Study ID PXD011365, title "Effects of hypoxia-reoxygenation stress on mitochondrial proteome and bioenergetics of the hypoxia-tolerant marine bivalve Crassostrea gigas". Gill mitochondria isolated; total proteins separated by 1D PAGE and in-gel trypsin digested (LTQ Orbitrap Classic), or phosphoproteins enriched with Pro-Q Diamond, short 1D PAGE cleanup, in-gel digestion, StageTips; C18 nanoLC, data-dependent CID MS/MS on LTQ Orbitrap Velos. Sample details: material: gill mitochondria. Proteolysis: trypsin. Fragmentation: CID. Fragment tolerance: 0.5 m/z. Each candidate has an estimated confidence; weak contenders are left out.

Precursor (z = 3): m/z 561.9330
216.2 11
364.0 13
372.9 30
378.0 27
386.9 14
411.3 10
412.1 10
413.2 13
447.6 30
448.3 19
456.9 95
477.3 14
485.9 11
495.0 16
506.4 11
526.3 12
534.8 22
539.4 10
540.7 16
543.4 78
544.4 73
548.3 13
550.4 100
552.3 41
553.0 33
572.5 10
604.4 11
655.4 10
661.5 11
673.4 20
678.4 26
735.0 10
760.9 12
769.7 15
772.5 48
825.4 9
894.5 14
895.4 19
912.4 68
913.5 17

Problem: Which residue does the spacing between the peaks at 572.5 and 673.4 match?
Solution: They sit 100.9 apart, and that matches threonine (T) (residue mass 101.0).

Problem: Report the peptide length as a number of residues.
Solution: 15 residues.

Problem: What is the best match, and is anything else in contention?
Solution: SKIDQTVSM(ox)NSNSEK (0.99)

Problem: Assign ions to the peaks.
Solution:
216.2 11 b2
364.0 13 unassigned
372.9 30 unassigned
378.0 27 unassigned
386.9 14 b7++
411.3 10 unassigned
412.1 10 unassigned
413.2 13 y7++
447.6 30 unassigned
448.3 19 unassigned
456.9 95 y8++
477.3 14 y4
485.9 11 unassigned
495.0 16 b9-H2O++
506.4 11 y9++
526.3 12 unassigned
534.8 22 unassigned
539.4 10 unassigned
540.7 16 unassigned
543.4 78 unassigned
544.4 73 unassigned
548.3 13 unassigned
550.4 100 unassigned
552.3 41 unassigned
553.0 33 unassigned
572.5 10 b5
604.4 11 b11++
655.4 10 b6-H2O
661.5 11 b12++
673.4 20 b6
678.4 26 y6
735.0 10 y13++
760.9 12 unassigned
769.7 15 b14++
772.5 48 b7
825.4 9 y7
894.5 14 unassigned
895.4 19 unassigned
912.4 68 y8
913.5 17 y8 isotope

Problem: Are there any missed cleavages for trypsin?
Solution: The sequence shows 1: after K2.

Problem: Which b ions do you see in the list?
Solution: b2, b5, b6, b7, b11, b12 and b14.

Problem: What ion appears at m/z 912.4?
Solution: The peak at m/z 912.4 is y8: the last 8 residues (SMNSNSEK), charge 1+.

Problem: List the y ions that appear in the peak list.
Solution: y4, y6, y7, y8, y9 and y13.